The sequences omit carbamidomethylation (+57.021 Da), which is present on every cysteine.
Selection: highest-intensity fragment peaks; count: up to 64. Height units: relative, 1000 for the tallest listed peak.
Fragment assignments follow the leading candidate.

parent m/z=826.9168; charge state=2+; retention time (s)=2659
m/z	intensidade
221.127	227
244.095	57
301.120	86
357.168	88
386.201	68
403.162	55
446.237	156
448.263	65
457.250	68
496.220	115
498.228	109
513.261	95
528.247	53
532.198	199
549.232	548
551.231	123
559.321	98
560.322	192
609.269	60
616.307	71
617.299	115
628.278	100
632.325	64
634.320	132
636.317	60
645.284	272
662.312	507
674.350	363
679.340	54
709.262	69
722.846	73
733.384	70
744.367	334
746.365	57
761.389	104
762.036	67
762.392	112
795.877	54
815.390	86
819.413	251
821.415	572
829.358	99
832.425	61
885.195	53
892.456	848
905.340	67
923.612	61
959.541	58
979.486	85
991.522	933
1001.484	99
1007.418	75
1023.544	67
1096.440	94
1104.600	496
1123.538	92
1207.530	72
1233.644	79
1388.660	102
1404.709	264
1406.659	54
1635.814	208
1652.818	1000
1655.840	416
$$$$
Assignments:
y4 446.237
y5 559.321
y6 674.350
y7 821.415
y8 892.456
y9 991.522
y10 1104.600
y11 1233.644
y13 1404.709
b5 549.232
b6 662.312
b7 761.389
b8 832.425
b9 979.486
b4-NH3 403.162
b5-NH3 532.198
b6-NH3 645.284
b7-NH3 744.367
b8-NH3 815.390
a2 221.127
a6 634.320
a7 733.384
int. NE 244.095
Putative peptide: TFGNEIVAFDLNANK, 99%
Mass error: -0.9 ppm; Share of listed intensity explained: 57%; Taxon: Flavobacterium johnsoniae; Neutral mass: 1651.819 Da

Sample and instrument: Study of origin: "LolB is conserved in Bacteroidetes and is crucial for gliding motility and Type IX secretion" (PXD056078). Biological source: Flavobacterium johnsoniae. The sample was digested using trypsin. Mass spectrometer used: timsTOF Pro.